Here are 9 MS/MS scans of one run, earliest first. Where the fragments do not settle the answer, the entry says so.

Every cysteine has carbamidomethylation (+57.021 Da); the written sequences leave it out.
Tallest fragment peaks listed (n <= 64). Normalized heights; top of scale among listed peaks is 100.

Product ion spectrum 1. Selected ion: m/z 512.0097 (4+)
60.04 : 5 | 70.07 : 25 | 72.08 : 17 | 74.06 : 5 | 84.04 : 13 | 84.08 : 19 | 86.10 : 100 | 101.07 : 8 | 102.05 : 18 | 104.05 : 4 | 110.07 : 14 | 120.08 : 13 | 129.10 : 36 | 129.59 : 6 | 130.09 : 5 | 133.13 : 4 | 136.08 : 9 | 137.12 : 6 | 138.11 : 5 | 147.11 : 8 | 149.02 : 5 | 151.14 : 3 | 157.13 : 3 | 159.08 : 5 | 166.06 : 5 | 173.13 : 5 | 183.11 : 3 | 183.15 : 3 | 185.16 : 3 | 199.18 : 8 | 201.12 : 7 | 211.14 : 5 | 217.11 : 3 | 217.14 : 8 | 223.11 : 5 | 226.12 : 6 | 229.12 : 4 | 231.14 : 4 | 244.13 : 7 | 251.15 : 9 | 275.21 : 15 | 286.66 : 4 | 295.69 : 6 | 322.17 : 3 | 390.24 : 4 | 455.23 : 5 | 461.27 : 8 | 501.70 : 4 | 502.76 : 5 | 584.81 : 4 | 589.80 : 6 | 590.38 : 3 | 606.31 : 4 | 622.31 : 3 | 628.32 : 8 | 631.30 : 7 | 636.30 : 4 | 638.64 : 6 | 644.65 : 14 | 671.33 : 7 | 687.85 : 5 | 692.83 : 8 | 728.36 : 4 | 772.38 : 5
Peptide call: LDKENAIDRAEQ[+0.9840]AEADKK (0.50) / LDKENALDRAEQ[+0.9840]AEADKK (0.50)
The I/L forms fit the peaks equally well.
Peak identities, taking the likeliest candidate:
mz,ion
86.10,immonium L/I
129.10,y1-H2O
84.08,immonium K-NH3
102.05,immonium E
275.21,y2
644.65,y17+++
84.04,immonium E-H2O
461.27,y4
147.11,y1
628.32,b11++
692.83,b12++
201.12,a2
244.13,DK internal
631.30,y11++
671.33,b6
129.59,y2-NH3++
687.85,y12++
74.06,y1++
138.11,y2++
130.09,y1-NH3
772.38,y7-H2O
229.12,b2
606.31,y16+++
728.36,b13++
286.66,y5-H2O++
390.24,y3
231.14,y4++
322.17,y6-H2O++
622.31,y11-H2O++

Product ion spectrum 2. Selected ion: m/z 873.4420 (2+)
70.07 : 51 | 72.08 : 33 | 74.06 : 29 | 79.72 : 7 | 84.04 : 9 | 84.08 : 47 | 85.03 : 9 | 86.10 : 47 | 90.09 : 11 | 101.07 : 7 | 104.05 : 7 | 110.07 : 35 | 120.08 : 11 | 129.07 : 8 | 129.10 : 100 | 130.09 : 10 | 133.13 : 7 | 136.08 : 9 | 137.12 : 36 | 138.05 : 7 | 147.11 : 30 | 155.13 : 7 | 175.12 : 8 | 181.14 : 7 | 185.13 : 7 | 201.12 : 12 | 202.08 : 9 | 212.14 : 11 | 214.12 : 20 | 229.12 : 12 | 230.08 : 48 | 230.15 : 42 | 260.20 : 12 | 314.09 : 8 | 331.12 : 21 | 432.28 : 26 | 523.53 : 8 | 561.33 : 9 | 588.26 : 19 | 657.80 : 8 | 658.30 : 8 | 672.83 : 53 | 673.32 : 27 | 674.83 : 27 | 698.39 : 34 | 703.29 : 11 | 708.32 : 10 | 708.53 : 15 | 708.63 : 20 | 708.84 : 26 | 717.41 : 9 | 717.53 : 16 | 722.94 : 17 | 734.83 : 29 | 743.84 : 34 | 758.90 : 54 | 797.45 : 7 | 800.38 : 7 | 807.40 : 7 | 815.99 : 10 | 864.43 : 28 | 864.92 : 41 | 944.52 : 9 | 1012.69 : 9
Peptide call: NDTKEDVFVHQ[+0.9840]TAIK (0.99)
Calculated mass: 1744.8632 Da
Mass error: +3.6 ppm
Share of listed intensity explained: 65%
Bond coverage: 12 of 14
Order not shown by the fragments: N1-D2, K4-E5
Peak identities:
mz,ion
129.10,y1-H2O
758.90,y13++
230.08,b2
86.10,immonium L/I
84.08,immonium K-NH3
230.15,TK internal
864.92,parent-NH3++
110.07,immonium H
743.84,b13++
698.39,y6
72.08,immonium V
147.11,y1
734.83,b13-H2O++
74.06,immonium T
864.43,parent-H2O++
432.28,y4
331.12,b3
588.26,b5
260.20,y2
212.14,TK-H2O internal
703.29,b6
120.08,immonium F
708.32,b12++
130.09,y1-NH3
84.04,immonium E-H2O
944.52,y8
561.33,y5
202.08,a2
314.09,b3-NH3
658.30,b11++ 13C
657.80,b11++
797.45,y7
800.38,b14++
185.13,AI internal
807.40,y14-H2O++

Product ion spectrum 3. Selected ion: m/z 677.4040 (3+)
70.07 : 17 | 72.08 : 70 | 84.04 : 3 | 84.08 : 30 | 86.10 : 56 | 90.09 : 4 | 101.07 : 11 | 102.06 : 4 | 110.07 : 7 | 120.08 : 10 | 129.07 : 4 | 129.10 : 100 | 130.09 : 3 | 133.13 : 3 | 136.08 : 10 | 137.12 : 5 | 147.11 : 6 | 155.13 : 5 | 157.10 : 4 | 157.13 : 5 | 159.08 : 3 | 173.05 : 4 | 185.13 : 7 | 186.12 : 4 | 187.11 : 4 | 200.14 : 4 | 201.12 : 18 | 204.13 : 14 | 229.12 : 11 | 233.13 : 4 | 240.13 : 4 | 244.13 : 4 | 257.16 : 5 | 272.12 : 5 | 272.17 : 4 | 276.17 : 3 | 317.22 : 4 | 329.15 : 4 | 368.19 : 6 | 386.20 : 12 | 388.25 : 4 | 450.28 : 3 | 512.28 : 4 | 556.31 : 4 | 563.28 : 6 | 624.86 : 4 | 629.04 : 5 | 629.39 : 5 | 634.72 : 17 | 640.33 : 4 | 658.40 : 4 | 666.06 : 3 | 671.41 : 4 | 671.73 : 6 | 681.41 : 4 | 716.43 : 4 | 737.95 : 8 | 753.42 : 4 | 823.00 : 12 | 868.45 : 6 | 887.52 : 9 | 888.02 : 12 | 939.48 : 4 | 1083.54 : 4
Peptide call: GAKEGIILFKEKAKEALGK (0.99)
Calculated mass: 2029.1936 Da
Mass error: -1.7 ppm
Share of listed intensity explained: 59%
Bond coverage: 12 of 18
Order not shown by the fragments: G5-I6, F9-K12, A13-E15
Peak identities:
mz,ion
129.10,y1-H2O
86.10,immonium L/I
84.08,immonium K-NH3
634.72,y17+++
204.13,y2
888.02,y16++ 13C
386.20,b4
823.00,y15++
101.07,a2
120.08,b3-H2O++
887.52,y16++
737.95,y13++
671.73,parent-NH3+++
368.19,b4-H2O
147.11,y1
257.16,b3
240.13,b3-NH3
317.22,y3
102.06,immonium E
129.07,b2
624.86,y11++
716.43,y7
658.40,y18+++
556.31,b6
186.12,y2-H2O
388.25,y4
681.41,y12++
187.11,y2-NH3
84.04,immonium E-H2O
130.09,y1-NH3

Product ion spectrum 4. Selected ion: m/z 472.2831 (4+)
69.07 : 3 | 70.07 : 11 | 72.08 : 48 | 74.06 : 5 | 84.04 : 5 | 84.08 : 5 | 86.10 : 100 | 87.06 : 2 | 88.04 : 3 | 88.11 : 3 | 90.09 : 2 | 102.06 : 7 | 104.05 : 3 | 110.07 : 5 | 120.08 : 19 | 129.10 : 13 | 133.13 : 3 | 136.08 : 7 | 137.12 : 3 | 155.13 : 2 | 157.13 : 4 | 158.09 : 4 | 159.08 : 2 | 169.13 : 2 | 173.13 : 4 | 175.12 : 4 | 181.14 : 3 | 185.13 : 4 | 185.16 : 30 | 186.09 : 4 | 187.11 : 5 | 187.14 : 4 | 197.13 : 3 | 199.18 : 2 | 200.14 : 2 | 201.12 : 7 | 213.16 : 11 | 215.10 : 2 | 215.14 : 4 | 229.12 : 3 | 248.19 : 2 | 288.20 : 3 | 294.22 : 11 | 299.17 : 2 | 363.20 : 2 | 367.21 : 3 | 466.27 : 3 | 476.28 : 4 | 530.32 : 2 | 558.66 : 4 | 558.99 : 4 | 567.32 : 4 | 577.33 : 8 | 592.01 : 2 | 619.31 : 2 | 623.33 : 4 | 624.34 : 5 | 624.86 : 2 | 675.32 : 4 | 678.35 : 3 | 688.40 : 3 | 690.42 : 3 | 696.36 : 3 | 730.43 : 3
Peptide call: IVNALKSQVDKLTLTSR (0.99)
Calculated mass: 1885.0997 Da
Mass error: +1.9 ppm
Share of listed intensity explained: 62%
Bond coverage: 6 of 16
Order not shown by the fragments: I1-V2, N3-L5, S7-L12, T13-L14, T15-S16
Peak identities:
mz,ion
86.10,immonium L/I
72.08,immonium V
185.16,a2
213.16,b2
577.33,y5
84.08,immonium K-NH3
74.06,immonium T
187.11,VD-CO internal
84.04,immonium Q-NH3
624.34,y11++
558.99,y15+++ 13C
158.09,y1-NH3
186.09,NA internal
185.13,AL internal
215.14,LT internal
187.14,LT-CO internal
558.66,y15+++
157.13,AL-CO internal
175.12,y1
88.04,immonium D
688.40,y12++
197.13,LT-H2O internal
363.20,y3
87.06,immonium N
215.10,VD internal
299.17,NAL internal

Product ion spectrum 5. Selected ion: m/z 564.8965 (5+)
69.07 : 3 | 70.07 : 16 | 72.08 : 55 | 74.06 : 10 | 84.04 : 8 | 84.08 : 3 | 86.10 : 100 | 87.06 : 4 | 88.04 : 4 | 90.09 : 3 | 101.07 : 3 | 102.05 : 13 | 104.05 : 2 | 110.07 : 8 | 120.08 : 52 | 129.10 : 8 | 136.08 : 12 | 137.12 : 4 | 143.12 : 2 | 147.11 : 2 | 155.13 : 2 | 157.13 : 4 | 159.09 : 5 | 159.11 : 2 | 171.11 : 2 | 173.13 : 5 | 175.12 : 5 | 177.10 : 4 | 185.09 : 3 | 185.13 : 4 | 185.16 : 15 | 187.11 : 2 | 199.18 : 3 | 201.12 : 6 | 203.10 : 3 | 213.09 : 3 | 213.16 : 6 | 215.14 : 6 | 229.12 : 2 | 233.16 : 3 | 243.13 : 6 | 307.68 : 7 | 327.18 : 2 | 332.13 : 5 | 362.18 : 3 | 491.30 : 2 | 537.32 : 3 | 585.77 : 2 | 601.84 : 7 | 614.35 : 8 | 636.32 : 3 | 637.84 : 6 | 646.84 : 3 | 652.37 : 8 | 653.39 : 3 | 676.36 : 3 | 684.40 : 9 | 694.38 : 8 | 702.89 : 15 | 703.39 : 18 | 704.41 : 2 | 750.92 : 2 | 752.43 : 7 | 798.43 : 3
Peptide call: IVDRIDNDGDGFVTTEELKTWIKR (0.90)
Calculated mass: 2819.4454 Da
Mass error: +0.3 ppm
Share of listed intensity explained: 71%
Bond coverage: 8 of 23
Order not shown by the fragments: I1-V2, D3-G11, E17-K23
Peak identities:
mz,ion
86.10,immonium L/I
72.08,immonium V
120.08,immonium F
703.39,y11++ 13C
185.16,a2
702.89,y11++
102.05,immonium E
74.06,immonium T
652.37,y10++
694.38,b6-H2O
84.04,immonium E-H2O
752.43,y12++
601.84,y9++
243.13,EL internal
201.12,VT internal
215.14,EL-CO internal
213.16,b2
175.12,y1
173.13,VT-CO internal
159.09,immonium W
87.06,immonium N
88.04,immonium D
537.32,y8++
84.08,immonium K-NH3
185.09,TT-H2O internal
203.10,TT internal
585.77,b11++
229.12,ID internal

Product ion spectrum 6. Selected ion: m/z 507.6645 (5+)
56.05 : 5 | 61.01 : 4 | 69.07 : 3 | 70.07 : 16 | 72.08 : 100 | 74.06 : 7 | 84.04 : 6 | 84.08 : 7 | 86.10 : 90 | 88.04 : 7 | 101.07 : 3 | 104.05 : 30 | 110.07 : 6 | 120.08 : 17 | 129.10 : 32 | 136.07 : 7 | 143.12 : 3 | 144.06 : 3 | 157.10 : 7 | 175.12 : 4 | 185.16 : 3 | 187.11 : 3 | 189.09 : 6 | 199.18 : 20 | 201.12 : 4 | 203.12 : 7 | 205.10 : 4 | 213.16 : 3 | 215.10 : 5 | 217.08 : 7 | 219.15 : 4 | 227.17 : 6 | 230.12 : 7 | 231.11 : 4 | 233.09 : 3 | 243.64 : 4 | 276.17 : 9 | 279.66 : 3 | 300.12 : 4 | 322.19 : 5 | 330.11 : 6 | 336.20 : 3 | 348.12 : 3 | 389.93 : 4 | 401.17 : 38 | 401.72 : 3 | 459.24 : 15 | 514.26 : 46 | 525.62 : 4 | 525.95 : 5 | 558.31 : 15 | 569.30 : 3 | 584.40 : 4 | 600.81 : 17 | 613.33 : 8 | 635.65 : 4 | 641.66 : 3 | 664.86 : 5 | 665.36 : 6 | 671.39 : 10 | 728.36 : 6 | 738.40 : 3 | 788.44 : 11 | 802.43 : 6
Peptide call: REDIVDTMVFKPSDVMLVHFR (0.99)
Calculated mass: 2533.2821 Da
Mass error: +1.6 ppm
Share of listed intensity explained: 81%
Bond coverage: 15 of 20
Order not shown by the fragments: R1-D3, P12-V15
Peak identities:
mz,ion
72.08,immonium V
86.10,immonium L/I
514.26,b4
401.17,b3
104.05,immonium M
600.81,y10++
120.08,immonium F
70.07,immonium P
558.31,y4
459.24,y3
671.39,y5
276.17,FK internal
613.33,b5
74.06,immonium T
203.12,MV-CO internal
84.08,immonium K-NH3
217.08,DT internal
230.12,y3++
88.04,immonium D
189.09,DT-CO internal
802.43,y6
665.36,y11++ 13C
84.04,immonium E-H2O
110.07,immonium H
330.11,DTM-H2O internal
728.36,b6
664.86,y11++
322.19,y2
215.10,VD internal
525.95,y13+++ 13C
231.11,MV internal
175.12,y1
300.12,PSD internal
205.10,TM-CO internal
525.62,y13+++
569.30,y14+++
401.72,y6++
738.40,y12++
187.11,VD-CO internal
336.20,y5++
213.16,IV internal
233.09,TM internal
348.12,DTM internal
279.66,y4++
185.16,IV-CO internal

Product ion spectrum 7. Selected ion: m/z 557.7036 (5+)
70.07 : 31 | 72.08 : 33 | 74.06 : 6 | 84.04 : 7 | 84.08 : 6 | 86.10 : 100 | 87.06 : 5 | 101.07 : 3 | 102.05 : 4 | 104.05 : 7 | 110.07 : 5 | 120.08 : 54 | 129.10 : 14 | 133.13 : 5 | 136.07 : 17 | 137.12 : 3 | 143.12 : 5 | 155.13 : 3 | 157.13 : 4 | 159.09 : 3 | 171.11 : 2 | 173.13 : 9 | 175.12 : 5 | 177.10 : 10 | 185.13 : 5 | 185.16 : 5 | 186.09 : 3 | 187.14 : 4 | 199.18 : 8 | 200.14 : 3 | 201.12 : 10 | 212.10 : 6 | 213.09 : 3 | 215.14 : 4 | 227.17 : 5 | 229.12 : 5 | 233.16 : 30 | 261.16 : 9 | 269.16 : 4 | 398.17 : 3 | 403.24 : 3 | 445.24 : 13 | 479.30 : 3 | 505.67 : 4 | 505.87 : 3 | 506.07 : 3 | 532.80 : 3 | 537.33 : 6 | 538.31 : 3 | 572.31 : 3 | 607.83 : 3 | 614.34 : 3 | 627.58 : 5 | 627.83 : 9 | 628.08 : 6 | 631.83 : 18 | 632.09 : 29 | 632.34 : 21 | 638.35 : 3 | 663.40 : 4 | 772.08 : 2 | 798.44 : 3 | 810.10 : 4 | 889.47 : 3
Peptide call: LFPNADSKALDLLDKMLTFNPHKR (0.90)
Calculated mass: 2783.4793 Da
Mass error: +0.8 ppm
Share of listed intensity explained: 58%
Bond coverage: 7 of 23
Order not shown by the fragments: L1-F2, P3-A9, L10-D11, L12-K15, M16-T18, F19-N20, P21-K23
Peak identities:
mz,ion
86.10,immonium L/I
120.08,immonium F
70.07,immonium P
233.16,a2
201.12,LD-CO internal
261.16,b2
627.83,y10-NH3++
199.18,LL-CO internal
104.05,immonium M
84.08,immonium K-NH3
74.06,immonium T
212.10,PN internal
537.33,y4
87.06,immonium N
110.07,immonium H
185.13,AL internal
175.12,y1
227.17,LL internal
229.12,LD internal
215.14,LT internal
187.14,LT-CO internal
157.13,AL-CO internal
505.67,y22^5
269.16,y4++
614.34,y15+++
200.14,KA internal
398.17,PNAD internal
538.31,y13+++
186.09,NA internal
572.31,y9++
798.44,y6

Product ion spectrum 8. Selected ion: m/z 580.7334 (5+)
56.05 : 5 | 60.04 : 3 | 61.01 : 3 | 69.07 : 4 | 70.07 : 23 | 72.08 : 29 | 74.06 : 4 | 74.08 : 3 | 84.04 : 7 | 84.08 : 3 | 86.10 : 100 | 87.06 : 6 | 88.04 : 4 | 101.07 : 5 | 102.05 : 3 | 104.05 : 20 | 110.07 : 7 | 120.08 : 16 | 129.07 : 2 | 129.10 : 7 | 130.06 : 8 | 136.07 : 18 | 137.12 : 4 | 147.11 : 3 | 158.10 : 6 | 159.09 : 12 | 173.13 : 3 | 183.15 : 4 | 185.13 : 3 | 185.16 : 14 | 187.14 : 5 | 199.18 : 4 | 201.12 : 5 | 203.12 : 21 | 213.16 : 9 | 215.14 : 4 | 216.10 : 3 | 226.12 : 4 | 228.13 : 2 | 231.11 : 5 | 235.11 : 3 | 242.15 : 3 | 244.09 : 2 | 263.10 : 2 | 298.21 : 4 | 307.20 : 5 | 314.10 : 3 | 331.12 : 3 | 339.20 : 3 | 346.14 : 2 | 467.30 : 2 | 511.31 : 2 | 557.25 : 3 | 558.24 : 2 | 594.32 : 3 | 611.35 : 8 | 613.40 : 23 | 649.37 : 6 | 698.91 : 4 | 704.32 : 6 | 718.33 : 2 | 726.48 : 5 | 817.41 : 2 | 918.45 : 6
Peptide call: MVDFAGVKDKVTLVVGASQDIIPQLKK (0.90)
Calculated mass: 2898.6253 Da
Mass error: +1.8 ppm
Share of listed intensity explained: 73%
Bond coverage: 7 of 26
Order not shown by the fragments: M1-V2, F4-V14, G16-I21, P23-K26
Peak identities:
mz,ion
86.10,immonium L/I
72.08,immonium V
70.07,immonium P
613.40,y5
203.12,a2
104.05,immonium M
120.08,immonium F
185.16,LV-CO internal
213.16,LV internal
84.04,immonium Q-NH3
129.10,y1-H2O
649.37,y12++
231.11,b2
101.07,immonium Q
187.14,TL-CO internal
726.48,y6
201.12,VT internal
307.20,y5++
74.06,y1++
88.04,immonium D
226.12,PQ internal
215.14,TL internal
698.91,y13++
235.11,DF-CO internal
331.12,SQD internal
216.10,SQ internal
242.15,QL internal
173.13,VT-CO internal
84.08,immonium K-NH3
339.20,IPQ internal
60.04,immonium S
147.11,y1
346.14,b3
244.09,QD internal
228.13,AGV internal
263.10,DF internal
129.07,AG internal

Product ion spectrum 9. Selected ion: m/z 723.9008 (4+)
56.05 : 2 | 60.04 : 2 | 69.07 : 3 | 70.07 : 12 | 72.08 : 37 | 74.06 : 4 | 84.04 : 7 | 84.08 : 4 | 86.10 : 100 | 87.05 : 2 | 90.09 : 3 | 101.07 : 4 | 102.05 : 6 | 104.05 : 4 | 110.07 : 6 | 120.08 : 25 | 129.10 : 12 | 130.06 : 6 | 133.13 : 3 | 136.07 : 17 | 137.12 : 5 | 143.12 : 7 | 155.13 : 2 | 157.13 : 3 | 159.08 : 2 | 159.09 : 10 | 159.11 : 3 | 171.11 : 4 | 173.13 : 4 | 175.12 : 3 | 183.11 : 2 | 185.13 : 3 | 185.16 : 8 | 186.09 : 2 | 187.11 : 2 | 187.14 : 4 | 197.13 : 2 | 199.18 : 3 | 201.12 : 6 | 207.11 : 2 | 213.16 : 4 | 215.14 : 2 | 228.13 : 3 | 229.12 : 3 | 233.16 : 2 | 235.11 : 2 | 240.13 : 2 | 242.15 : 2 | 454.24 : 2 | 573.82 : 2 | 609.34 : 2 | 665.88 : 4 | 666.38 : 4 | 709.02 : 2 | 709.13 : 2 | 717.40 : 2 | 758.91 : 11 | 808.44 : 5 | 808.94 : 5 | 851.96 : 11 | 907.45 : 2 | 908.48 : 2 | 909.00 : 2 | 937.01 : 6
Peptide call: LKGYTSWAIGLSVADLAESIMKNLRR (0.90)
Calculated mass: 2891.5691 Da
Mass error: +1.7 ppm
Share of listed intensity explained: 69%
Bond coverage: 9 of 25
Order not shown by the fragments: L1-A8, G10-L11, A14-D15, E18-R25
Peak identities:
mz,ion
86.10,immonium L/I
72.08,immonium V
136.07,immonium Y
758.91,y13++
851.96,y15++
159.09,immonium W
84.04,immonium E-H2O
143.12,IG-CO internal
937.01,y17++
102.05,immonium E
201.12,LS internal
808.94,y14++ 13C
808.44,y14++
104.05,immonium M
666.38,y11++ 13C
173.13,LS-CO internal
74.06,immonium T
171.11,IG internal
84.08,immonium K-NH3
665.88,y11++
157.13,AI-CO internal
185.13,AI internal
159.11,SV-CO internal
175.12,y1
229.12,DL internal
228.13,NL internal
609.34,y10++
183.11,LS-H2O internal
60.04,immonium S
907.45,b8
87.05,immonium N
242.15,AIG internal
573.82,y9++
187.11,SV internal
454.24,b8++

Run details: Organism: Homo sapiens. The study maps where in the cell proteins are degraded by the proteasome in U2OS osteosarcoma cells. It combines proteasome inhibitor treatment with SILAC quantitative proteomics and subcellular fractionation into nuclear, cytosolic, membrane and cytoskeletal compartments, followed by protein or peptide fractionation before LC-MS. Sample conditions: strain: U2OS; material: cells; method: SILAC labelling, Q Exactive. For digestion, trypsin was used. Acquired with HCD fragmentation.